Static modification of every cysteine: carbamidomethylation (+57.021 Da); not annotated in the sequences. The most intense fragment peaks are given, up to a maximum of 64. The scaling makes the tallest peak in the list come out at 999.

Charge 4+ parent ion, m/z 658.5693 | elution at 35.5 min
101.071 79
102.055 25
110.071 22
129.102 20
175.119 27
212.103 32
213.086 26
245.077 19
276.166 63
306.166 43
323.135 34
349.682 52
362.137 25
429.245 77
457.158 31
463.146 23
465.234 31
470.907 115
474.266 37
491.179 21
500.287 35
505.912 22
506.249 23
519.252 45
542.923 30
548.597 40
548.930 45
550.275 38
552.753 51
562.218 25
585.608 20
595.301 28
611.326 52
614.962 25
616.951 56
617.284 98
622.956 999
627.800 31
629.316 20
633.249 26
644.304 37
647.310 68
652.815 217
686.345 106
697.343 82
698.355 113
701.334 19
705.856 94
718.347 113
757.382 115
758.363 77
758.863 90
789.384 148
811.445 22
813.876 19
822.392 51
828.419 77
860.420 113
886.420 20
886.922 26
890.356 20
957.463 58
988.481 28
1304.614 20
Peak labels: [(101.071, "imm(Q)"), (102.055, "imm(E)"), (175.119, "y1"), (276.166, "y2"), (505.912, "b12+++"), (506.249, "b12+++ isotope"), (519.252, "y4"), (548.597, "b13+++"), (548.930, "b13+++ isotope"), (595.301, "b9++"), (614.962, "b15+++"), (644.304, "b10-NH3++"), (647.310, "y5"), (652.815, "b10++"), (718.347, "y6"), (758.363, "b12++"), (758.863, "b12++ isotope"), (789.384, "y7"), (813.876, "b13-NH3++"), (822.392, "b13++"), (860.420, "y8"), (886.420, "b14++"), (886.922, "b14++ isotope"), (957.463, "b16++"), (988.481, "y9"), (1304.614, "b10")]
Proposed peptide: YREQKQELNDPNQQAAAQQDTR
Estimated confidence: near certain
PTMs: none
Theoretical neutral mass: 2630.2433 Da
Mass error: +1.8 ppm
Matched intensity: 36%
Cleavages seen: 11 of 21
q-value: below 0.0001
Source protein: Protein translocase subunit SecA (secA, A0A6N2WLR3)
Organism: Bacteroides intestinalis

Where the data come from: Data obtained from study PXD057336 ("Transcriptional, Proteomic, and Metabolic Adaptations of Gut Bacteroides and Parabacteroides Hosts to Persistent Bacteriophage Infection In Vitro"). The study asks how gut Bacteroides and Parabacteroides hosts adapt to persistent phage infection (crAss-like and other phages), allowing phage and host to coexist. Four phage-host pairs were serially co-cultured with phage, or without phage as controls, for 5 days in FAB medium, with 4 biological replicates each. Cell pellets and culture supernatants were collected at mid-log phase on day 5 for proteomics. The digesting enzyme was trypsin. For these measurements the instrument was Orbitrap Exploris 480 and fragmentation was done by HCD.